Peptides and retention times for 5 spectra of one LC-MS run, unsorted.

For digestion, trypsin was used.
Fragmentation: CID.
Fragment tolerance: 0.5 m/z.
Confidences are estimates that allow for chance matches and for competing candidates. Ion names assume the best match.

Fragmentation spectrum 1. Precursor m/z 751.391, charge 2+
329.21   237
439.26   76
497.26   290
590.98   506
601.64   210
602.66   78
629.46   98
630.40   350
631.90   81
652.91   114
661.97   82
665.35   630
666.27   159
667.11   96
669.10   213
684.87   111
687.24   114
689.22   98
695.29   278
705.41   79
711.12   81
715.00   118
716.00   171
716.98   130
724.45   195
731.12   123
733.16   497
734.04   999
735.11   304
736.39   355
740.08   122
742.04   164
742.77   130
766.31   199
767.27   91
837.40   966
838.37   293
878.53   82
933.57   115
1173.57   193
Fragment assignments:
* 329.21 = y3
* 497.26 = y5
* 665.35 = y7
* 736.39 = y8
* 878.53 = y10
* 630.40 = y14^2+
* 439.26 = b4
* 695.29 = b7
* 766.31 = b8
* 837.40 = b9
* 1173.57 = b13
* 666.27 = y7 M+1
* 767.27 = b8 M+1
* 838.37 = b9 M+1
Likeliest peptide: (+42.01)-AEPVANAAAPAPAPGR (0.99)
RT: 43.8 min

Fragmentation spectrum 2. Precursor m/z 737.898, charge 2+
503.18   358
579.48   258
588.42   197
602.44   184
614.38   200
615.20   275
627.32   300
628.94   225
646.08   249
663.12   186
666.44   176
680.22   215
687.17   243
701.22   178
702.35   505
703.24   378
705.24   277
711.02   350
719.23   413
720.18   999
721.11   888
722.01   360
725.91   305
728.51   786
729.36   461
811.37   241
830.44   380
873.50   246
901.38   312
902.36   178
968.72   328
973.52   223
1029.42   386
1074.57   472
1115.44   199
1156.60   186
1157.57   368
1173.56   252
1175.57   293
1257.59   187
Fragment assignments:
* 503.18 = y5
* 602.44 = y6
* 701.22 = y7
* 830.44 = y8
* 901.38 = y9
* 1029.42 = y10
* 1157.57 = y11
* 579.48 = y11^2+
* 628.94 = y12^2+
* 702.35 = y13^2+
* 873.50 = b8
* 1156.60 = b11
* 627.32 = b6-H2O
* 728.51 = prec-H2O^2+
* 902.36 = y9 M+1
Likeliest peptide: AFVQQAEVVLADGK (0.99)
RT: 58.0 min

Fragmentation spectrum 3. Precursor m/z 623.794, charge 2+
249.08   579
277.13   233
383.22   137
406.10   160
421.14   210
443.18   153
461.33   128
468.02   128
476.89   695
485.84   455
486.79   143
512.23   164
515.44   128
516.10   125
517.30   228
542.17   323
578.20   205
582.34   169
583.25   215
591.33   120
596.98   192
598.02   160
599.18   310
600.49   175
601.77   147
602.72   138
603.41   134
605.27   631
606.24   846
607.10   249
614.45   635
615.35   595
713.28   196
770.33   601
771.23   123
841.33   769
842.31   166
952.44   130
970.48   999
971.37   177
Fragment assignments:
* 383.22 = y3
* 512.23 = y4
* 599.18 = y5
* 713.28 = y6
* 770.33 = y7
* 841.33 = y8
* 421.14 = y8^2+
* 970.48 = y9
* 485.84 = y9^2+
* 542.17 = y10^2+
* 277.13 = b2
* 406.10 = b3
* 952.44 = y9-H2O
* 249.08 = a2
* 614.45 = prec-H2O^2+
* 771.23 = y7 M+1
* 842.31 = y8 M+1
* 971.37 = y9 M+1
Likeliest peptide: YIEAGNSEHAR (0.99)
RT: 14.9 min

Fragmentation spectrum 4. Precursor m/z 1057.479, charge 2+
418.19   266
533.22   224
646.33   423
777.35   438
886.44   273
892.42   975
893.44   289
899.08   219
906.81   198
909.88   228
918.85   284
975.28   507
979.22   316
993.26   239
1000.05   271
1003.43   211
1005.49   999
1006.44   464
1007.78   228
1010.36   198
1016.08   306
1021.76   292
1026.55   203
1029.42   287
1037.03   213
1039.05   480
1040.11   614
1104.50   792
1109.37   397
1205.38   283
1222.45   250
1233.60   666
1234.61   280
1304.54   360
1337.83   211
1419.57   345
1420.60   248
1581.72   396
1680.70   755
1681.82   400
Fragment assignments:
* 418.19 = y4
* 533.22 = y5
* 646.33 = y6
* 777.35 = y7
* 892.42 = y8
* 1005.49 = y9
* 1104.50 = y10
* 1233.60 = y11
* 1304.54 = y12
* 1419.57 = y13
* 1680.70 = y15
* 918.85 = y17^2+
* 1010.36 = b9
* 1109.37 = b10
* 1222.45 = b11
* 1581.72 = b14
* 909.88 = y17-H2O^2+
* 993.26 = b9-NH3
* 1205.38 = b11-NH3
* 893.44 = y8 M+1
* 1006.44 = y9 M+1
* 1234.61 = y11 M+1
* 1420.60 = y13 M+1
* 1681.82 = y15 M+1
Likeliest peptide: NYGVTC(+57.02)DAEVLDMLDTAAR (0.99)
RT: 76.9 min

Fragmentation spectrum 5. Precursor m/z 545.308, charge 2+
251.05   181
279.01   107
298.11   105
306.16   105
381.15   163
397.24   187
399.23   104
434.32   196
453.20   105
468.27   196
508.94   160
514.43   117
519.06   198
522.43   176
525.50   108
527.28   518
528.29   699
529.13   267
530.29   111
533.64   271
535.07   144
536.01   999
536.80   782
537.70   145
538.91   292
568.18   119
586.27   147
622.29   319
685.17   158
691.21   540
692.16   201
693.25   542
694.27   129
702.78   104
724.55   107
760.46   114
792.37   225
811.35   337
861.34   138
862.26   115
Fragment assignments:
* 306.16 = y2
* 434.32 = y4
* 622.29 = y6
* 693.25 = y7
* 792.37 = y8
* 453.20 = y9^2+
* 298.11 = b3
* 397.24 = b4
* 468.27 = b5
* 536.01 = prec-H2O^2+
* 694.27 = y7 M+1
Likeliest peptide: LALVASTGAMR (0.99)
RT: 42.5 min